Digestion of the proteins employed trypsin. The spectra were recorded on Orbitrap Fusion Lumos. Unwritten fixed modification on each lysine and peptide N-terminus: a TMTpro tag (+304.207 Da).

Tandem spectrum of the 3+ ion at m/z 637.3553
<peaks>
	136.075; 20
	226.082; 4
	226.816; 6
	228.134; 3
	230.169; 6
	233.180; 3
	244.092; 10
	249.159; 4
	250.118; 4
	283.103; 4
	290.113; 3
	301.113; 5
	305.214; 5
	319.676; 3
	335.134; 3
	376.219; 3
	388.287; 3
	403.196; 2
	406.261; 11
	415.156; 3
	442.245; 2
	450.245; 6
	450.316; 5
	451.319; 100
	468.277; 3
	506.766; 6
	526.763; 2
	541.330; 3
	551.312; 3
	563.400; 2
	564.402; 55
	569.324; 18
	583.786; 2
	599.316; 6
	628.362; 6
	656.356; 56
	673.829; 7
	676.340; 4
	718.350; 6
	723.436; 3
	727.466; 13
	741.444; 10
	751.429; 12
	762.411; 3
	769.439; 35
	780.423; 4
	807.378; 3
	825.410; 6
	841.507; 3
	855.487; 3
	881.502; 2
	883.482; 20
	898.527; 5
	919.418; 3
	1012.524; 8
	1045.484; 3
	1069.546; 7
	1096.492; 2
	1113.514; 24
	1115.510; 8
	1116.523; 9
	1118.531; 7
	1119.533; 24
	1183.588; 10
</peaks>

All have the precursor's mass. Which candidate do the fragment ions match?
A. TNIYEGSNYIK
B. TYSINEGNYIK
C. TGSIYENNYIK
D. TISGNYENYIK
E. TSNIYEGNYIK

B = TYSINEGNYIK. Looking at matched b and y ions, we get 7 for A, 13 for B, 7 for C, 7 for D and 10 for E.

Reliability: 0.99
Ions assigned:
Y immonium: 136.075
int(NE-H2O): 226.082
int(IN): 228.134
int(NE): 244.092
int(NEG-H2O): 283.103
int(NEG): 301.113
whole tag: 305.214
int(GNY): 335.134
b1: 406.261
int(NEGN): 415.156
y1: 451.319
a2: 541.330
b2-H2O: 551.312
y2: 564.402
b2: 569.324
a3: 628.362
b3: 656.356
y3: 727.466
a4: 741.444
b4-H2O: 751.429
b4: 769.439
y4: 841.507
a5: 855.487
y5-NH3: 881.502
b5: 883.482
y5: 898.527
b6: 1012.524
b7: 1069.546
b8: 1183.588
Looks chimeric with: YMPEFAGR, 2+, precursor 637.83. Ions: y4 450.245, b2 599.316, y6 676.340, y7 807.378, b4 825.410